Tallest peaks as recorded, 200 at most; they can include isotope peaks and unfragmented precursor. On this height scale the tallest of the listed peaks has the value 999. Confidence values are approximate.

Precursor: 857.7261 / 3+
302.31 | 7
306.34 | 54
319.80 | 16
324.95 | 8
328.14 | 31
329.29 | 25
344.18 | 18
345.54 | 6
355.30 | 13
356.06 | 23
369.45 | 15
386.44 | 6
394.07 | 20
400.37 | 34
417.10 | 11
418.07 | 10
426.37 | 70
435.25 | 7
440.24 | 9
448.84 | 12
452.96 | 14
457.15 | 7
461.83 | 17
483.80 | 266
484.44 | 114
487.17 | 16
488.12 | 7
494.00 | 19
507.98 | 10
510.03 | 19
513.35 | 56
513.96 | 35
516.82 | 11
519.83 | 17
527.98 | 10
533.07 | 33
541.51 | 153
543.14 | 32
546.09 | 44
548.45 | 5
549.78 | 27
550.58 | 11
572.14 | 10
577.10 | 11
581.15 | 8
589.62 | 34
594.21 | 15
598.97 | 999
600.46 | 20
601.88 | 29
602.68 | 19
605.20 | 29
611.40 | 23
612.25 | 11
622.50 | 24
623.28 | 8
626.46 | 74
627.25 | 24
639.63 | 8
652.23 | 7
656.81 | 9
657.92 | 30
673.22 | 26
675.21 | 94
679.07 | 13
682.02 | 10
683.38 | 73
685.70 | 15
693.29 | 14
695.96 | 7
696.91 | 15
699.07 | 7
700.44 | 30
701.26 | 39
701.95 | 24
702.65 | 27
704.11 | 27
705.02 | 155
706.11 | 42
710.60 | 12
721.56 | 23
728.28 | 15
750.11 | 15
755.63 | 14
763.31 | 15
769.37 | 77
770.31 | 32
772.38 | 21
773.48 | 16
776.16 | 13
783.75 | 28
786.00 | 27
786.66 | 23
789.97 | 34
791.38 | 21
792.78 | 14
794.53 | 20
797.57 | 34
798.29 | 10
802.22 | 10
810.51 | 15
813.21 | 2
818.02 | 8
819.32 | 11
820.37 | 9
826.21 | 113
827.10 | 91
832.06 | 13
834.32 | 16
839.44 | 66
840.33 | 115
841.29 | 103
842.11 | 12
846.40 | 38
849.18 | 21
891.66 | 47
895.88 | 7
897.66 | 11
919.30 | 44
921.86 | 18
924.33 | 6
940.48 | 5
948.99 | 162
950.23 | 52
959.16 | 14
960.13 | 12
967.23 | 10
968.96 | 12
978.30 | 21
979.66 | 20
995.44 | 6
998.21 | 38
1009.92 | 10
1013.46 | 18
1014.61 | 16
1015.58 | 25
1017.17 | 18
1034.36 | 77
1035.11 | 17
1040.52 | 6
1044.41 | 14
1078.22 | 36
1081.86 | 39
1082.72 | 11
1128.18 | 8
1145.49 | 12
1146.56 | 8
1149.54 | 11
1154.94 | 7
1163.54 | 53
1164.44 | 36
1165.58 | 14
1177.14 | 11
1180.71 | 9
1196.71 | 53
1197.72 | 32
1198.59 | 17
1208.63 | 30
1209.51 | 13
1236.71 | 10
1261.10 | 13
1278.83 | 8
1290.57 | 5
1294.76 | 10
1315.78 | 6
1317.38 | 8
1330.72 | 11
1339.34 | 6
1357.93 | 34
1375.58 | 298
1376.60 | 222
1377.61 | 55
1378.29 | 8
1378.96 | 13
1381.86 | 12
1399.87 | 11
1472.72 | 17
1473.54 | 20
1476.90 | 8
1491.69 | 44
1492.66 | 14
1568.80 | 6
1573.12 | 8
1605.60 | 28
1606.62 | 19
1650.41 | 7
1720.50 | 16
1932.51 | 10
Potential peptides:
* (+229.16)-RGPVVLDDDPDEDEDEEGQGR	99%
Modifications: a TMT 6/10/11-plex tag on the N-terminus
Precursor error: -0.3 ppm
Share of listed intensity explained: 46%
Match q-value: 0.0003
Protein match: Condensin-2 complex subunit H2 (PAPYR_10962, A0ABQ8U6N2)
Species: Paratrimastix pyriformis
Precursor neutral mass: 2570.156 Da
Stretches of unproven order: R1-D7, P10-D11, G18-R21
Ion assignments: 675.21 (y6), 919.30 (y8), 1034.36 (y9), 1163.54 (y10), 1375.58 (y12), 1605.60 (y14), 483.80 (b7++), 541.51 (b8++), 1196.71 (b9), 598.97 (b9++), 705.02 (b11++), 769.37 (b12++), 891.66 (b14++), 948.99 (b15++), 1078.22 (b17++), 772.38 (y7-H2O), 1473.54 (y13-NH3), 622.50 (b4-NH3), 721.56 (b5-NH3), 1164.44 (y10 iso1), 1197.72 (b9 iso1), 1376.60 (y12 iso1), 1606.62 (y14 iso1)

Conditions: This sample is of Paratrimastix pyriformis origin. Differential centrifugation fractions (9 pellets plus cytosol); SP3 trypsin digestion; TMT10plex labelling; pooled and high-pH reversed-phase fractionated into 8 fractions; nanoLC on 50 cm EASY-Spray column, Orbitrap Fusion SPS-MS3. Conditions of this sample: material: cells; tmt channels: differential centrifugation subcellular fractions (LOPIT). The proteins were cleaved with trypsin. The spectra come from Orbitrap Fusion, and fragmentation was by CID. MS2 resolution: low (0.5 m/z tolerance).